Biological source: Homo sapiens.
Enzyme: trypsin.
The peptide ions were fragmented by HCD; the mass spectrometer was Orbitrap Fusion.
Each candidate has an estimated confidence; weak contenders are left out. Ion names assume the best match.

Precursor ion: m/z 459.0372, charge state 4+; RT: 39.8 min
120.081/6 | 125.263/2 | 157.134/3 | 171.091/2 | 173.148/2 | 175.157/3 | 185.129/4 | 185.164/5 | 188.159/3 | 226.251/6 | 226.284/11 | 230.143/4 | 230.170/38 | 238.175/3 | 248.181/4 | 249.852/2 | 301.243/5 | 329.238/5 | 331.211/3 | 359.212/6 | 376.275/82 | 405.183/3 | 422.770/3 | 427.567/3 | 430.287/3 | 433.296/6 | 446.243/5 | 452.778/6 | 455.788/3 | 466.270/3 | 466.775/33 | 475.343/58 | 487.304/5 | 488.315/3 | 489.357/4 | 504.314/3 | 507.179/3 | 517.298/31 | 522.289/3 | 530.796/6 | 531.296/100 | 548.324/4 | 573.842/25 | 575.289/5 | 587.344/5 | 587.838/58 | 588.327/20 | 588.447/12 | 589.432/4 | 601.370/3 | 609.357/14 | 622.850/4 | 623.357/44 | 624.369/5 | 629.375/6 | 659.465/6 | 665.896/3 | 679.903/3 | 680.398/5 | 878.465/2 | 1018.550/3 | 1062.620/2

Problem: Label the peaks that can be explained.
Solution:
y1 +K(+229.16): 376.275
y2 +V: 475.343
y2++: 238.175
y4 +AL: 659.465
b1 +(+229.16)-E: 359.212
b2 +S: 446.243
b3 +E: 575.289
b4++ +K(+229.16): 466.775
b5++ +E: 531.296
b6++ +L: 587.838
b7++ +A: 623.357
b8++ +L: 679.903
b5-H2O++: 522.289
int(LA-CO): 157.134
int(LA): 185.129
int(EK(+229.16)): 487.304
whole tag: 230.170

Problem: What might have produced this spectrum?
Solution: (+229.16)-ESEK(+229.16)ELALVK(+229.16)
Posterior probability: 0.99
Also possible: none in contention

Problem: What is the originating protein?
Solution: Cation-dependent mannose-6-phosphate receptor (M6PR, P20645), residues 41 to 50.

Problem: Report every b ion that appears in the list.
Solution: b1, b2, b3, b4, b5, b6, b7 and b8.

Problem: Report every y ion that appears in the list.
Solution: y1, y2 and y4.

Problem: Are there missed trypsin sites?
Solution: Missed cleavages: 1; C-terminal to K4.